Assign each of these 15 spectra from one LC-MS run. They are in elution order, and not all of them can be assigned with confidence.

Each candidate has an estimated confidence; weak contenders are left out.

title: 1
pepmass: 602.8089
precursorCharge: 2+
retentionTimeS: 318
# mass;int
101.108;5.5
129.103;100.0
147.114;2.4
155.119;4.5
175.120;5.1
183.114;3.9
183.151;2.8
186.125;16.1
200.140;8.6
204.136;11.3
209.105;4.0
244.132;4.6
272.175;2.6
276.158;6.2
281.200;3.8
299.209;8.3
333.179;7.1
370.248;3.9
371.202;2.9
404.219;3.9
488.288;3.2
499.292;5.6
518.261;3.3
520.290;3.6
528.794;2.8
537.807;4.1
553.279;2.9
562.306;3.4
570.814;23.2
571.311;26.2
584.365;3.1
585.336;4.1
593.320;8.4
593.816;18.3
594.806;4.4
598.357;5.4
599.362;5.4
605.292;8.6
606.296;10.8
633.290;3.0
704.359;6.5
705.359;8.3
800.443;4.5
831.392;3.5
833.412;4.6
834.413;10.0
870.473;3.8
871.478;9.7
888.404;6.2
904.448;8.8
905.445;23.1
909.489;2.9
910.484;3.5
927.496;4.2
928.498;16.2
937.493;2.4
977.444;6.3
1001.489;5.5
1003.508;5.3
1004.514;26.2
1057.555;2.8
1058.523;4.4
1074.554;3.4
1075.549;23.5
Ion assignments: y1 (147.114); y2 (204.136); b5 (633.290); b7 (831.392); b8 (888.404); b9 (1001.489); b10 (1058.523); y1-H2O (129.103); y2-H2O (186.125); y3-H2O (299.209); b9-CH4SO (937.493); precursor-CH4SO++ (570.814); precursor-H2O++ (593.816); K immonium (101.108); precursor-CH4SO++ M+1 (571.311)
Proposed sequence: RQNM(+15.99)SPTGIGK (confidence 90%)
Share of listed intensity explained: 43%
Backbone bonds with an ion: 5 of 10
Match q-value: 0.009
Source protein: Phosphomethylpyrimidine synthase (DEACI_0774, A0A8S0WLQ3)

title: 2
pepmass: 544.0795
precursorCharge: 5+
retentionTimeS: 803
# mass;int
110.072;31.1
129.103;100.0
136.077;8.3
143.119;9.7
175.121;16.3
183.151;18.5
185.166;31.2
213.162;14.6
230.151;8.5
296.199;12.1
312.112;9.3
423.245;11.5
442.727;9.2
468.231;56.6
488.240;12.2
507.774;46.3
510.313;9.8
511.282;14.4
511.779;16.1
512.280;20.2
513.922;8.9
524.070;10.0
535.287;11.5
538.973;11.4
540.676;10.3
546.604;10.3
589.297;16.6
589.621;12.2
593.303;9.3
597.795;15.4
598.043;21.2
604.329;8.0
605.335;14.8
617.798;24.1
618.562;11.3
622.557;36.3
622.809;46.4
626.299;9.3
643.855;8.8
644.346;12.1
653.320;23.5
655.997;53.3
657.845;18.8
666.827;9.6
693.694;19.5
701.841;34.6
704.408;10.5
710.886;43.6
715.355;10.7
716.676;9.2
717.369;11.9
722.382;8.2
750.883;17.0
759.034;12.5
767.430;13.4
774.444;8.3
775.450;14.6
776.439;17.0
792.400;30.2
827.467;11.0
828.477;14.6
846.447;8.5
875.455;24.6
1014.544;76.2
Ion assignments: y1 (175.121); y4 (510.313); y10++ (617.798); y11++ (653.320); y12++ (701.841); y12+++ (468.231); y13+++ (513.922); y19+++ (759.034); b2 (230.151); b11++ (657.845); precursor-NH3^5 (540.676); H immonium (110.072)
Proposed sequence: TKVLKDHEPEHPAAEEEHEHVVR (confidence 90%)
Share of listed intensity explained: 20%
Backbone bonds with an ion: 8 of 22
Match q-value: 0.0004
Source protein: Ribosome hibernation promoting factor (hpf, A0A8S0XUT2)

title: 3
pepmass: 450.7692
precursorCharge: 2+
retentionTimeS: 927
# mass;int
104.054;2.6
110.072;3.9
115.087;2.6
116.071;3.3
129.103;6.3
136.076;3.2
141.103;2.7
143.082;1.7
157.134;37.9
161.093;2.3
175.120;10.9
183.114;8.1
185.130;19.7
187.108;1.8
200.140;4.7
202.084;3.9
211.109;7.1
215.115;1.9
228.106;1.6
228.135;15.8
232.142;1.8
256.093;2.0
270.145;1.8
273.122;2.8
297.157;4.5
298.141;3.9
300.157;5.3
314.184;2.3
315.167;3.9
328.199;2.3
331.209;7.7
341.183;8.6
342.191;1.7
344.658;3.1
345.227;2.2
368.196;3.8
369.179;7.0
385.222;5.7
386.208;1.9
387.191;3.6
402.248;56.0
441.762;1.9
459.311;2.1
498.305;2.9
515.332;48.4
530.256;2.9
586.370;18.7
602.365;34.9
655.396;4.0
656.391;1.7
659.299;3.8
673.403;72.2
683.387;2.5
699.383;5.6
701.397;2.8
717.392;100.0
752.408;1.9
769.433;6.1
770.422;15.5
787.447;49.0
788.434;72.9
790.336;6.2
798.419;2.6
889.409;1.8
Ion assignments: y2 (232.142); y3 (345.227); y4 (402.248); y5 (515.332); y6 (586.370); y7 (673.403); y8 (787.447); b2 (228.135); b3 (315.167); b4 (386.208); y2-NH3 (215.115); y3-NH3 (328.199); y4-NH3 (385.222); y5-NH3 (498.305); y7-H2O (655.396); y8-H2O (769.433); y8-NH3 (770.422); b2-NH3 (211.109); b3-H2O (297.157); b3-NH3 (298.141); b4-H2O (368.196); b4-NH3 (369.179); a2 (200.140); precursor-H2O++ (441.762); internal AL-CO (157.134); internal AL (185.130); internal NS (202.084); internal NSA (273.122)
Proposed sequence: INSALGLRG (confidence 99%)
Share of listed intensity explained: 55%
Backbone bonds with an ion: 7 of 8
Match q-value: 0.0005
Source protein: Glutaredoxin (DEACI_2470, A0A8S0WZ48)
Likely interfering peptide: STGMSVMEMSHR [z=3] - y1 (175.120); y4 (530.256); y5 (659.299); y6 (790.336); y7 (889.409)

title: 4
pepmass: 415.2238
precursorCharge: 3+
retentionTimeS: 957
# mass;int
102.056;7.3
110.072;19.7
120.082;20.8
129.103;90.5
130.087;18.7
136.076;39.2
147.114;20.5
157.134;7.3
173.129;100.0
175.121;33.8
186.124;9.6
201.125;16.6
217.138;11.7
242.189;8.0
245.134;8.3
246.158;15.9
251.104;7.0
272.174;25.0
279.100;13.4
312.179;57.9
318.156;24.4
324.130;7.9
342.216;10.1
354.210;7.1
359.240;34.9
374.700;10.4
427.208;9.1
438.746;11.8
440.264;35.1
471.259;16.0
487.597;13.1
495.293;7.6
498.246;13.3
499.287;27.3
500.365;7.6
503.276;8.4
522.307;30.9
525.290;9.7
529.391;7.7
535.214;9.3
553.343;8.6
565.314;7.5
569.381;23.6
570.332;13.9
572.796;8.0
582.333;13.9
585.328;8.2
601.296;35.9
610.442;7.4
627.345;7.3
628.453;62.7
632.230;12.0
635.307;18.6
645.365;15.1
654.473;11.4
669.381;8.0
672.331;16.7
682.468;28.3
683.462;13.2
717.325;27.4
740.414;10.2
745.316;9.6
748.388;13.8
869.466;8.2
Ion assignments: y1 (175.121); y2 (246.158); y3 (359.240); y4 (522.307); y5 (669.381); y6 (740.414); y7 (869.466); y8++ (499.287); y9++ (572.796); y3-NH3 (342.216); E immonium (102.056); F immonium (120.082); Y immonium (136.076)
Proposed sequence: VM(+15.99)KEAFYIAR (confidence 99%)
Share of listed intensity explained: 21%
Backbone bonds with an ion: 9 of 9
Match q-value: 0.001
Source protein: Acetolactate synthase (DEACI_2360, A0A8S0VX83)
Likely interfering peptide: SLREDALKLHADHR [z=4] - b2 (201.125); y2 (312.179); y3 (427.208); y4 (498.246); b5 (601.296); y5 (635.307); y6 (748.388)

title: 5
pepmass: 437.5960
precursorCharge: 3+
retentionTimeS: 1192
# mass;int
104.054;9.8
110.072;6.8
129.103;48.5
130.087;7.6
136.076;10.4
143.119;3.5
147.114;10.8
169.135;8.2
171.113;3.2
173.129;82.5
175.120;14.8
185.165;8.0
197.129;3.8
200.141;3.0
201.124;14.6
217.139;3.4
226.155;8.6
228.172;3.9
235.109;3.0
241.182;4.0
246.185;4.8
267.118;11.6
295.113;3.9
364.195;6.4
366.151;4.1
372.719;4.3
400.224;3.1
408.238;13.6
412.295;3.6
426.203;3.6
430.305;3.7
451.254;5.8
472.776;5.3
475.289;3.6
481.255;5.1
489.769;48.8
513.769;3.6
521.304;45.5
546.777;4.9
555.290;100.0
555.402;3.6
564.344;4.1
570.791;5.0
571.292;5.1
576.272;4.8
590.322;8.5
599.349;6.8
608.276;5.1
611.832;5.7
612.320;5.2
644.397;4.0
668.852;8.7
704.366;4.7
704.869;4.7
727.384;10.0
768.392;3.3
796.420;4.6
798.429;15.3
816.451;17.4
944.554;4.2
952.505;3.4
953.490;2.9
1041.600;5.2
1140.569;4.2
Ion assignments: y1 (147.114); y2 (246.185); y4 (430.305); y6 (644.397); y8 (816.451); y9 (944.554); y9++ (472.776); y10 (1041.600); y10++ (521.304); y12++ (599.349); b2 (171.113); y1-H2O (129.103); y1-NH3 (130.087); y2-H2O (228.172); a2 (143.119)
Proposed sequence: IGVPKGDVDLAVK (confidence 99%)
Share of listed intensity explained: 25%
Backbone bonds with an ion: 9 of 12
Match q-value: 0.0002
Source protein: MarR-type HTH domain (DEACI_0670, A0A8S0WW30)
Likely interfering peptide: IVKAPVNDLAHDLGSAK [z=4] - b4 (412.295); y5 (475.289); y6 (590.322); y11 (1140.569)

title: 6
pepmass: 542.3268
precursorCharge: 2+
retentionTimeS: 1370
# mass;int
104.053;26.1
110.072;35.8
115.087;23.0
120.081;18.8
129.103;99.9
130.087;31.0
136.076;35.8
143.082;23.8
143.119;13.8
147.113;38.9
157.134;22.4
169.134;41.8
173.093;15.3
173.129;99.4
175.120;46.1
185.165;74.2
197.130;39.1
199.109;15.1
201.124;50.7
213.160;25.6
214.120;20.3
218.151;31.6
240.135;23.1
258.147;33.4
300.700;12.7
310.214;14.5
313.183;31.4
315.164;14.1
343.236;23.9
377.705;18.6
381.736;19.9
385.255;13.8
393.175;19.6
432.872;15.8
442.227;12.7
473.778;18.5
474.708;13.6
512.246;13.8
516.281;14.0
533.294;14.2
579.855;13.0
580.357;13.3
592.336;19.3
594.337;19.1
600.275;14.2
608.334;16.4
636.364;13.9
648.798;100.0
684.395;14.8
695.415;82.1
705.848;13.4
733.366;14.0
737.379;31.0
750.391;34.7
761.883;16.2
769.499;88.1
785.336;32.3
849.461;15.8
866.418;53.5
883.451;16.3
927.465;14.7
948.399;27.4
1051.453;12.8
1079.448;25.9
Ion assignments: y1 (175.120); y7 (769.499); y7++ (385.255); b2 (143.082); b3 (214.120); b4 (315.164); a2 (115.087)
Proposed sequence: AAATPATVLLR (confidence 85%)
Share of listed intensity explained: 12%
Backbone bonds with an ion: 4 of 10
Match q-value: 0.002
Source protein: RNA polymerase sigma factor 54 interaction domain protein (DEACI_2528, A0A8S0WPQ9)

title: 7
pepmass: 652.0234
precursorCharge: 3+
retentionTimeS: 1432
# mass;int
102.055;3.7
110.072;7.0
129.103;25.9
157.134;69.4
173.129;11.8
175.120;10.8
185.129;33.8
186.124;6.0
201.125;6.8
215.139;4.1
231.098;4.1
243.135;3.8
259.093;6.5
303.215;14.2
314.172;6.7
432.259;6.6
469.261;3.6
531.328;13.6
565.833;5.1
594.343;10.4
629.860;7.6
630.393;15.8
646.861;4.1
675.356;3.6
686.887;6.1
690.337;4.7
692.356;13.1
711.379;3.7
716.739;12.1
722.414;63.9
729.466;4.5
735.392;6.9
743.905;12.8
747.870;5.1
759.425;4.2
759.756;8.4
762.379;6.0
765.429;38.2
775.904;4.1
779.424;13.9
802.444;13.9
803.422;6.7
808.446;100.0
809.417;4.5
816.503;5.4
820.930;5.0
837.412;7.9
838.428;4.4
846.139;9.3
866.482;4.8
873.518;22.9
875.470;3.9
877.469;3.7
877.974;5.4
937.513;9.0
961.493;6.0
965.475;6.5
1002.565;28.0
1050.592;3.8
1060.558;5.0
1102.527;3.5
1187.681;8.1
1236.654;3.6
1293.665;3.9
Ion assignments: y1 (175.120); y6 (690.337); y7 (837.412); y8 (965.475); y9 (1102.527); y12++ (692.356); y14++ (820.930); y15++ (877.469); b2 (201.125); y13-H2O++ (747.870); b7-NH3 (722.414); a2 (173.129); E immonium (102.055); H immonium (110.072); y15++ M+1 (877.974)
Proposed sequence: SILKEPAIHQFAEDSIR (confidence 99%)
Share of listed intensity explained: 21%
Backbone bonds with an ion: 8 of 16
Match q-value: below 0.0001
Source protein: ABC transporter (DEACI_0589, A0A8S0W3B1)

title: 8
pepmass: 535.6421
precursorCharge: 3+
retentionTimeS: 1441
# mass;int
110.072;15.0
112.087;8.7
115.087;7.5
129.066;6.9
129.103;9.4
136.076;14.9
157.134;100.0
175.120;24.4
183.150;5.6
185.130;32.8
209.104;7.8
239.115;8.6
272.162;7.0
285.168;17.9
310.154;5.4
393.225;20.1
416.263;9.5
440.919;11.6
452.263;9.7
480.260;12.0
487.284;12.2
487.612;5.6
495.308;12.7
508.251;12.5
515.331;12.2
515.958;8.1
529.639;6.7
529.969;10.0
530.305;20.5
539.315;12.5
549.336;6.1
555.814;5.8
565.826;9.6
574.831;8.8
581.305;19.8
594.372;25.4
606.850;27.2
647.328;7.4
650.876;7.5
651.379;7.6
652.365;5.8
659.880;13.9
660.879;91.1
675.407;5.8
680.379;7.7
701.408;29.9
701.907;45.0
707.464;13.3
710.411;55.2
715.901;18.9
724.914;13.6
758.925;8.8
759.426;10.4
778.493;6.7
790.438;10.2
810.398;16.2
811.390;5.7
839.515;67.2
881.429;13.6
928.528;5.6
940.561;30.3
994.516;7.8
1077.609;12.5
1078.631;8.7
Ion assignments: y1 (175.120); y3 (393.225); y4 (508.251); y9++ (555.814); y11++ (660.879); y11+++ (440.919); b2 (129.066); b3 (285.168); b5 (495.308); b6 (594.372); b7 (707.464); b8 (778.493); b10++ (549.336); b11++ (606.850); b12++ (680.379); b13++ (715.901); y5-NH3 (647.328); y6-NH3 (810.398); y7-NH3 (881.429); y8-NH3 (994.516); y11-NH3++ (652.365); y13-NH3++ (758.925); precursor-H2O+++ (529.639); precursor-NH3+++ (529.969); R-NH3 immonium (112.087); Y immonium (136.076); y13-NH3++ M+1 (759.426)
Proposed sequence: AGRPLVLAYRDFAR (confidence 99%)
Share of listed intensity explained: 39%
Backbone bonds with an ion: 10 of 13
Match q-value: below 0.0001
Source protein: Creatinase/Aminopeptidase P/Spt16, N-terminal (DEACI_0686, A0A8S0XV61)

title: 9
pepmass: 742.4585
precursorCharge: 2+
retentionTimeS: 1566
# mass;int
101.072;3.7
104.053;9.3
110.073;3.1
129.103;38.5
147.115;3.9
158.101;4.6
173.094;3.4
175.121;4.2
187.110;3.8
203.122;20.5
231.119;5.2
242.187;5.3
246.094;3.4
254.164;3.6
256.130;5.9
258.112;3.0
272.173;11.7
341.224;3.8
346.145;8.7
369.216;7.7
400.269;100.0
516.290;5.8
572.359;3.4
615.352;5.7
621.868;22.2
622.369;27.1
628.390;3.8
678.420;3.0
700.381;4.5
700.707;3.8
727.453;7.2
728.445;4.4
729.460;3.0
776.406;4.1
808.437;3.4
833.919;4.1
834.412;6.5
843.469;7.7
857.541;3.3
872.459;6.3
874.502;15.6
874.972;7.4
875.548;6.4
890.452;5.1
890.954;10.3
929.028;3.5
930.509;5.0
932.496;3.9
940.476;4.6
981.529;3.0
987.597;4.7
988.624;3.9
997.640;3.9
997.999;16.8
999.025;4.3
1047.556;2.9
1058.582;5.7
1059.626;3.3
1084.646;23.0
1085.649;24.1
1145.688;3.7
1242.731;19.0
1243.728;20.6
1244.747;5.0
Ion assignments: y1 (147.115); y3 (400.269); y5 (628.390); y6 (727.453); y7 (874.502); y8 (987.597); y10 (1145.688); y11 (1242.731); y11++ (621.868); y12++ (678.420); b2 (242.187); b10 (1084.646); y1-H2O (129.103); internal PSA (256.130); internal LPSA (369.216); internal PSALFV (615.352); y11++ M+1 (622.369); b10 M+1 (1085.649); y11 M+1 (1243.728)
Proposed sequence: KLPSALFVIDPRK (confidence 99%)
Share of listed intensity explained: 58%
Backbone bonds with an ion: 9 of 12
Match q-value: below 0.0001
Source protein: Small ribosomal subunit protein uS2 (rpsB, A0A8S0Y3Y4)

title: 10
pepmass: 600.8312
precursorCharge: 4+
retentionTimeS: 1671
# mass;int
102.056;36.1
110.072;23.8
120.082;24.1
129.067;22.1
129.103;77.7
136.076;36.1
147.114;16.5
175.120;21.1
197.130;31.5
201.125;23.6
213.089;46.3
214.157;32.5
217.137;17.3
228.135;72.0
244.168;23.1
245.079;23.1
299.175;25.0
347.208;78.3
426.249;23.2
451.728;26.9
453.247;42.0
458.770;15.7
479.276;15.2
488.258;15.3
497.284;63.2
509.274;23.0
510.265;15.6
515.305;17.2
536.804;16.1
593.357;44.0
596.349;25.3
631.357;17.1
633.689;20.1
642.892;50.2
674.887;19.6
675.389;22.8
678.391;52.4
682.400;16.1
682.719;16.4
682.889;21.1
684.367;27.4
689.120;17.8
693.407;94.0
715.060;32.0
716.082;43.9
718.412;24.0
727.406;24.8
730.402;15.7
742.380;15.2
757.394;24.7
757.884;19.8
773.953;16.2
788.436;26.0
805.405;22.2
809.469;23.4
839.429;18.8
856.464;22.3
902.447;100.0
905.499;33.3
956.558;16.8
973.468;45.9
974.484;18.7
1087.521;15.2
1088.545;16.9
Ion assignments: y1 (147.114); y4 (426.249); y5 (497.284); y6 (596.349); y7 (693.407); y7++ (347.208); y9 (905.499); y9++ (453.247); b3 (299.175); y1-H2O (129.103); b5-H2O (509.274); b5-NH3 (510.265); b13-H2O++ (674.887); b15-NH3++ (788.436); a2 (214.157); E immonium (102.056); H immonium (110.072); b13-H2O++ M+1 (675.389)
Proposed sequence: QIGLDLGKAELIDEPDPVAAAHK (confidence 90%)
Share of listed intensity explained: 35%
Backbone bonds with an ion: 7 of 22
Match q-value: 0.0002
Source protein: Phosphate acetyltransferase (DEACI_0827, A0A8S0WQP3)

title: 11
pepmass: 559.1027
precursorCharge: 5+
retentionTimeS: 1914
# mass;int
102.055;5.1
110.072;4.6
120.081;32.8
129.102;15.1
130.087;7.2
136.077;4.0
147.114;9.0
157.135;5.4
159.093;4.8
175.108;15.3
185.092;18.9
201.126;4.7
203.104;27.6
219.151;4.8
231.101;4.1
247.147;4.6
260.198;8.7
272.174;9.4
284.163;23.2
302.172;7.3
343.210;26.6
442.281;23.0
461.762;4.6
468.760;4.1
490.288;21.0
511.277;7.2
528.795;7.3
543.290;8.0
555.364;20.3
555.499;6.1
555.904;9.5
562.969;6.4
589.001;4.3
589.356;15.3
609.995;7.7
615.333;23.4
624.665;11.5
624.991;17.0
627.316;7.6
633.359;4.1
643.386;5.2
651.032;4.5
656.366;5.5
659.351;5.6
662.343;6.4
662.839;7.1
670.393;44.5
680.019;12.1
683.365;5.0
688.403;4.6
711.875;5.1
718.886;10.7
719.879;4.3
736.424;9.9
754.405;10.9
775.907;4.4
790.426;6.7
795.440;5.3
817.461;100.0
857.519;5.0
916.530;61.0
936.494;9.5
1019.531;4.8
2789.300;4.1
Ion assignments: y1 (147.114); y2 (260.198); y4 (490.288); y5 (589.356); y6 (736.424); b11++ (633.359); b13+++ (511.277); b16++ (936.494); b16+++ (624.665); y1-H2O (129.102); y1-NH3 (130.087); b18-H2O++ (1019.531); a2 (185.092); precursor-H2O^5 (555.499); E immonium (102.055); H immonium (110.072); F immonium (120.081); W immonium (159.093)
Proposed sequence: PDKKTPKLDELEHGPWPSFVTEIK (confidence 90%)
Share of listed intensity explained: 25%
Backbone bonds with an ion: 8 of 23
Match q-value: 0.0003
Source protein: Sulfite reductase (NADPH) (DEACI_0668, A0A8S0W6P1)
Likely interfering peptide: TTVFDLVAPR [z=2] - b2 (203.104); y2 (272.174); b3 (302.172); y3 (343.210); y4 (442.281); y5 (555.364); y6 (670.393); y7 (817.461); y8 (916.530)

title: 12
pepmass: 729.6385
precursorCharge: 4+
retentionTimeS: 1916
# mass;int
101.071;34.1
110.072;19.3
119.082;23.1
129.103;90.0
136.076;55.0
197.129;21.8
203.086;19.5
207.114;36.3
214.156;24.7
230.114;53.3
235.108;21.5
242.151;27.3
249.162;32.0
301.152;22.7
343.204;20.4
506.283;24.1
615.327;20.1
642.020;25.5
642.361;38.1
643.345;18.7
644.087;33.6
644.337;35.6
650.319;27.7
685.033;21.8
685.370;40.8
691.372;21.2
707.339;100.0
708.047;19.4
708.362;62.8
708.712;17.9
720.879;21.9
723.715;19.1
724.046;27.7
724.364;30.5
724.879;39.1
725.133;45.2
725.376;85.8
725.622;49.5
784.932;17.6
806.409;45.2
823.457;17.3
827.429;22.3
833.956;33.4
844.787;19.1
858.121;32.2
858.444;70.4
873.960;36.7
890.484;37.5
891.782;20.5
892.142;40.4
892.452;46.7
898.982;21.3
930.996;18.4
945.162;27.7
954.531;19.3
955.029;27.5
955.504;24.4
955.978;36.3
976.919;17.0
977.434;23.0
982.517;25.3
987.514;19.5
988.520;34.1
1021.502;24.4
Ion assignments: y6 (650.319); y7 (707.339); y8 (806.409); y10 (1021.502); b2 (230.114); b3 (301.152); y1-H2O (129.103); precursor-H2O++++ (725.133); Q immonium (101.071); Y immonium (136.076)
Proposed sequence: TQALDEQTRNKLLAALQSQVGPYDAGK (confidence 60%)

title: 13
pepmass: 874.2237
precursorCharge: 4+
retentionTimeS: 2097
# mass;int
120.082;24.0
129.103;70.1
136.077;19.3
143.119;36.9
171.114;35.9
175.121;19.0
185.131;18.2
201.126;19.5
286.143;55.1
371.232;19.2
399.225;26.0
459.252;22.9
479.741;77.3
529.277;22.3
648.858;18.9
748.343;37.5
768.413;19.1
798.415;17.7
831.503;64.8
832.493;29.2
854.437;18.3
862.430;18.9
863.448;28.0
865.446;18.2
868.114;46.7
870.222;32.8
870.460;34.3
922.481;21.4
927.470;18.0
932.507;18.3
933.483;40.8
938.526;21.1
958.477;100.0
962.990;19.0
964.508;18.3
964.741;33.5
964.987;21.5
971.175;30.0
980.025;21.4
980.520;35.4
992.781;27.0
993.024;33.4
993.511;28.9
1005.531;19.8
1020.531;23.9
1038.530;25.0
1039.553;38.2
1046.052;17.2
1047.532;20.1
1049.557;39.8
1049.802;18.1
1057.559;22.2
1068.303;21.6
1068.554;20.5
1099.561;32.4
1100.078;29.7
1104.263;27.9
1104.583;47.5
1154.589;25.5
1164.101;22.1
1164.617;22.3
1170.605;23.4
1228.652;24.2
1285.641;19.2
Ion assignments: y1 (175.121); y13++ (768.413); y17++ (1005.531); y19++ (1099.561); y20++ (1164.101); b2 (185.131); b11 (1039.553); b13++ (648.858); b19++ (980.025); b22++ (1154.589); b29+++ (1020.531); F immonium (120.082); Y immonium (136.077); b19++ M+1 (980.520)
Proposed sequence: LAPDRGSGLATKETSFLVDYEGLELPNKGFIR (confidence 90%)
Share of listed intensity explained: 18%
Backbone bonds with an ion: 9 of 31
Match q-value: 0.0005
Source protein: CRISPR-associated protein, Cmr3 (DEACI_0432, A0A8S0Y4A1)
Likely interfering peptide: VADLIDANAEKLAMIETLDNGKPIRETTGIDVPLSSDHFR [z=5] - b2 (171.114); b3 (286.143); b4 (399.225); y6 (748.343); y8 (958.477)

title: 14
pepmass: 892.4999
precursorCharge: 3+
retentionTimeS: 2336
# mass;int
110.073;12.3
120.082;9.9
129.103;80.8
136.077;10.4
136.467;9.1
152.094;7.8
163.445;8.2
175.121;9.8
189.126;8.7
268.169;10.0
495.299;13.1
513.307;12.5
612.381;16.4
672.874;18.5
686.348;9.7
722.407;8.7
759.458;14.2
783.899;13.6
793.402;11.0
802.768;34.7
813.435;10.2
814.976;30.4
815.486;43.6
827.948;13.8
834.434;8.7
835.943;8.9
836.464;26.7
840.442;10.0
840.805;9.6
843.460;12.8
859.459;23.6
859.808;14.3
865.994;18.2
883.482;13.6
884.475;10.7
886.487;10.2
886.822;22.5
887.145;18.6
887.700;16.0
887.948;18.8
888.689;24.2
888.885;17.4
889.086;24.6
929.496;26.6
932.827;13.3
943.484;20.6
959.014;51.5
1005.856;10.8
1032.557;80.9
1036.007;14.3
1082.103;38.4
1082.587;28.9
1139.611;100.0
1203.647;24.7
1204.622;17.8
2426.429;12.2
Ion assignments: y1 (175.121); y15++ (865.994); y17++ (959.014); y19++ (1082.103); y20++ (1139.611); y21++ (1203.647); b5 (513.307); b6 (612.381); b7 (759.458); b10 (1032.557); b5-H2O (495.299); a2 (129.103); precursor-H2O+++ (886.487); precursor-NH3+++ (886.822); F immonium (120.082)
Proposed sequence: VGLKDVFGESGRPQELLEKFGLTR (confidence 90%)
Share of listed intensity explained: 43%
Backbone bonds with an ion: 8 of 23
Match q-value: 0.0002
Source protein: Transketolase C-terminal/Pyruvate-ferredoxin oxidoreductase domain II (DEACI_0330, A0A8S0VVK4)

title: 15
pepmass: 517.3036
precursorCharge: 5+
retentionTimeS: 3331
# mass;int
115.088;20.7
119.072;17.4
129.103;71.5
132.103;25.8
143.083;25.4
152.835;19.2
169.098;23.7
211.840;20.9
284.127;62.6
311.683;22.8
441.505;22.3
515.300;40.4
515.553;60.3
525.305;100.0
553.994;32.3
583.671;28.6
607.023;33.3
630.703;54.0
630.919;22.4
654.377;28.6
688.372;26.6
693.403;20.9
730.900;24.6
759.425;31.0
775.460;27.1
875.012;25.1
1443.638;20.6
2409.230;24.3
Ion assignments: y1 (132.103); y16+++ (607.023); y17+++ (630.703); y18+++ (654.377); b5 (525.305); b6++ (311.683); b7 (693.403); internal PGE (284.127)
Proposed sequence: KIPGEPAAAAQELVRLLHEEAKVL (confidence 90%)
Share of listed intensity explained: 37%
Backbone bonds with an ion: 5 of 23
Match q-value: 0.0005
Source protein: Electron transfer flavoprotein subunit beta (DEACI_0459, A0A8S0X370)

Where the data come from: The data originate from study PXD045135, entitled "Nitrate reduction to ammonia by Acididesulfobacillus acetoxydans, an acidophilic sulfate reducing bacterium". Origin (species): Acididesulfobacillus acetoxydans. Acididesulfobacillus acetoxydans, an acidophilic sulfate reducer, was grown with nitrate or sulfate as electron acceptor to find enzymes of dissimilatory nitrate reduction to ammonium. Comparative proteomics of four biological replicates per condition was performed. The sample: strain: DSM 29876; material: cells; medium: anoxic basal medium with glycerol and yeast extract; time: mid-exponential phase; treatment: sulfate as electron acceptor (20 mM sulfate). Enzymatic digestion was performed using trypsin. Fragmentation was carried out by HCD, with Orbitrap Exploris 480 as the instrument.